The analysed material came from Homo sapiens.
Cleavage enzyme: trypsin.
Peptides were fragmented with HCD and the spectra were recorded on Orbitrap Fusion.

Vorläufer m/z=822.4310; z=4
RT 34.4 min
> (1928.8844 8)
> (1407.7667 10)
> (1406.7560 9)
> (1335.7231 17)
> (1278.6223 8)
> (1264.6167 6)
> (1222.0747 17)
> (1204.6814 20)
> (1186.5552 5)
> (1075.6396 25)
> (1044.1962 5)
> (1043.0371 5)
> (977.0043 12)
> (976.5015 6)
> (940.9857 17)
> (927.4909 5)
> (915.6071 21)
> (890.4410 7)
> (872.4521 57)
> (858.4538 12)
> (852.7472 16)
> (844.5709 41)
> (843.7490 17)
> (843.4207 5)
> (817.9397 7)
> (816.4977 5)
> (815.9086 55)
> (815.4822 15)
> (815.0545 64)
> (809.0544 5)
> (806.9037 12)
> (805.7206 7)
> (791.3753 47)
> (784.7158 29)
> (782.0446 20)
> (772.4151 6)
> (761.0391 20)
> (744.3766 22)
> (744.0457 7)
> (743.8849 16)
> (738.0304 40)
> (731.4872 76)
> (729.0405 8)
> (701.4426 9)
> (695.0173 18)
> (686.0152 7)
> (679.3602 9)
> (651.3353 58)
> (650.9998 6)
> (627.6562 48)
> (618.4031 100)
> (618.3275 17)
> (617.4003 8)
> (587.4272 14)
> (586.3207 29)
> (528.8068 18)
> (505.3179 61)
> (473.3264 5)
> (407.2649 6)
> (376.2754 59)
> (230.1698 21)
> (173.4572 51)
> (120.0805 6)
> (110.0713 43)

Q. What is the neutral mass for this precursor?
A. It is 3285.695 Da, since (m/z − 1.00728) × 4 gives that value.

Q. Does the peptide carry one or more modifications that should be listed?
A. Yes, it has a TMT 6/10/11-plex tag on the N-terminus, a TMT 6/10/11-plex tag on K1, carbamidomethylation on C16 and a TMT 6/10/11-plex tag on K22.

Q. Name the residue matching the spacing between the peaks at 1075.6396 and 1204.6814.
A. Taking the difference yields 129.0418, in agreement with glutamate (E), residue mass 129.0426.

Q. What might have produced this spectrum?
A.
1. [+229.1629]-K[+229.1629]PEQDDWESGLHAMEC[+57.0215]ALLLEK[+229.1629], 0.99

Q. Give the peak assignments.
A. 376.2754 -> y1, 505.3179 -> y2, 618.4031 -> y3, 731.4872 -> y4, 844.5709 -> y5, 915.6071 -> y6, 1075.6396 -> y7, 1204.6814 -> y8, 1335.7231 -> y9, 1406.7560 -> y10, 772.4151 -> y11(2+), 744.3766 -> y17(3+), 587.4272 -> b1, 407.2649 -> b3(2+), 528.8068 -> b5(2+), 586.3207 -> b6(2+), 679.3602 -> b7(2+), 743.8849 -> b8(2+), 815.9086 -> b10(2+), 872.4521 -> b11(2+), 940.9857 -> b12(2+), 627.6562 -> b12(3+), 976.5015 -> b13(2+), 651.3353 -> b13(3+), 695.0173 -> b14(3+), 738.0304 -> b15(3+), 1186.5552 -> b16(2+), 791.3753 -> b16(3+), 1222.0747 -> b17(2+), 815.0545 -> b17(3+), 1278.6223 -> b18(2+), 852.7472 -> b18(3+), 890.4410 -> b19(3+), 806.9037 -> b10-H2O(2+), 110.0713 -> imm(H), 230.1698 -> tag ion, 977.0043 -> b13(2+) 13C, 1407.7667 -> y10 13C